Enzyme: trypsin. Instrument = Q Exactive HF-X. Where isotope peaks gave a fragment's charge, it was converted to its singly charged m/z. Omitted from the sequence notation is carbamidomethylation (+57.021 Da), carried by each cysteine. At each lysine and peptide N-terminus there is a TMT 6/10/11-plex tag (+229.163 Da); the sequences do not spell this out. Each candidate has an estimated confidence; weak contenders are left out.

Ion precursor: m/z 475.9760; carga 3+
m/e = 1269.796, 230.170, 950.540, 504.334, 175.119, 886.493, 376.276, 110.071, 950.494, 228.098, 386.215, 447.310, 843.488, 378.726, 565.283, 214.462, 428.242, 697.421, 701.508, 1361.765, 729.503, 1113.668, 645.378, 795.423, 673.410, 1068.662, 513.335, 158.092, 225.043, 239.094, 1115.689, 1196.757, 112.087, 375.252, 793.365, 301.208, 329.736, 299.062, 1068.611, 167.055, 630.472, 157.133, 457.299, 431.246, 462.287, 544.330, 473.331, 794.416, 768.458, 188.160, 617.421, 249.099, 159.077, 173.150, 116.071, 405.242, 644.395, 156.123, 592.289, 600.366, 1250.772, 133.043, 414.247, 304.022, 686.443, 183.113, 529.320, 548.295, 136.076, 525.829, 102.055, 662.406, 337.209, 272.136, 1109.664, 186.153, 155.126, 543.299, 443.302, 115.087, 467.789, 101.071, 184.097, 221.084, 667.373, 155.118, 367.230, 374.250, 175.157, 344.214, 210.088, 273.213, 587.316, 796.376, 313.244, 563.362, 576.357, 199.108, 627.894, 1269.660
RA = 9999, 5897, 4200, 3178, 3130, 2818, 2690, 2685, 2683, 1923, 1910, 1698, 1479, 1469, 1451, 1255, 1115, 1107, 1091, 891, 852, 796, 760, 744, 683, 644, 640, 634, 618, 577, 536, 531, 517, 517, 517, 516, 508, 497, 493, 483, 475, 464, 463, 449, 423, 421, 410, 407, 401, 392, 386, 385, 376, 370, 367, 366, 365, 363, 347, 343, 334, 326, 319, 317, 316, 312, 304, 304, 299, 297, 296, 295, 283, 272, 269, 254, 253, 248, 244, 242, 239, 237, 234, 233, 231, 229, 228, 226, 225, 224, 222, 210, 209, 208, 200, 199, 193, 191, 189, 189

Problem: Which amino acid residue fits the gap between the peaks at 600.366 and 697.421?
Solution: Measured gap 97.055 versus residue mass 97.053: a match to proline (P).

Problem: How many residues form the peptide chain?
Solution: Its length is 7 residues.

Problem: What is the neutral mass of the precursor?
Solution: It comes to 1424.906 Da, via (m/z − 1.00728) × 3.

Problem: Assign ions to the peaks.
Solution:
376.276	y1 +K
513.335	y2 +H
600.366	y3 +S
697.421	y4 +P
768.458	y5 +A
563.362	y6^2 +K
301.208	b1 +A
329.736	b2^2 +K
729.503	b3 +A
457.299	b5^2 +PS
525.829	b6^2 +H
273.213	a1
630.472	a2
701.508	a3
110.071	immonium H
230.170	cleaved tag

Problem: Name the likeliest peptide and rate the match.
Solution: AKAPSHK [near certain, 99%]